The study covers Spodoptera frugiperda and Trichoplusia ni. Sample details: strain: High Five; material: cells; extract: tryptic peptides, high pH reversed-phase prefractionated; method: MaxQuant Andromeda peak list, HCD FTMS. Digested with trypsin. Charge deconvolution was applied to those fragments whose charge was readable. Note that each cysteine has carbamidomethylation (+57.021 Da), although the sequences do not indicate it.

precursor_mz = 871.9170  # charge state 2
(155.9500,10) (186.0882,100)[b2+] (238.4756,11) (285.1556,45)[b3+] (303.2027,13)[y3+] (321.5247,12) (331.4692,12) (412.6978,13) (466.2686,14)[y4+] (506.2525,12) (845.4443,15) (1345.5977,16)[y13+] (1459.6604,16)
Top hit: GQVIDTSM[Oxidation]TEGAAYVGK [fairly confident, 90%]
Mods: oxidation on M8; Elemental formula: C73H119N19O28S; Intensity explained: 65%; Protein match: Alpha-methylacyl-CoA racemase (LOC113493293, A0A7E5VFB5); Protein positions: 176-192; Taxon: Trichoplusia ni; Measured neutral mass: 1741.819 Da; Order not fixed by the main ion series: G1-Q2, D5-A13, V15-K17